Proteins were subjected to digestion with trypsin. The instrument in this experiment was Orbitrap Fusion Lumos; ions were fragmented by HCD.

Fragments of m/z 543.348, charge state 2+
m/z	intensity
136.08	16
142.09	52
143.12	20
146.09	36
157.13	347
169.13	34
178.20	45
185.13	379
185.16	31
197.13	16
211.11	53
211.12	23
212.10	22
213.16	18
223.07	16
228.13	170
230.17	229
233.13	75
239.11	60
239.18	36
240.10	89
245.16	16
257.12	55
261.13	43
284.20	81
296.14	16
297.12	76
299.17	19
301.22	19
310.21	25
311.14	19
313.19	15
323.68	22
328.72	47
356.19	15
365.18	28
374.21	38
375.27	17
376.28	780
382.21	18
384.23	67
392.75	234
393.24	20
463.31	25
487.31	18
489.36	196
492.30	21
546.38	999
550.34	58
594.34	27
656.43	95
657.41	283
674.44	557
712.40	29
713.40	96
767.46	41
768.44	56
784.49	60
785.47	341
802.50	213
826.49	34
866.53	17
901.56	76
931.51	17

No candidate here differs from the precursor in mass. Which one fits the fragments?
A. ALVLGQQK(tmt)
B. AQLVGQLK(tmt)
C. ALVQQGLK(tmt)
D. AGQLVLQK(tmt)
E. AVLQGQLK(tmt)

(C)
Series b and y, matched ions: 5 for A, 4 for B, 8 for C, 2 for D and 5 for E.

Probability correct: 99%
Annotation:
y1: 376.28
y2: 489.36
y3: 546.38
y4: 674.44
y5: 802.50
y6: 901.56
b2: 185.13
b3: 284.20
y4-H2O: 656.43
y4-NH3: 657.41
y5-NH3: 785.47
y5-NH3²⁺: 393.24
a2: 157.13
internal LV-CO: 185.16
internal LV: 213.16
internal VQ: 228.13
internal QQ: 257.12
internal QGL: 299.17
internal VQQ: 356.19
tag ion: 230.17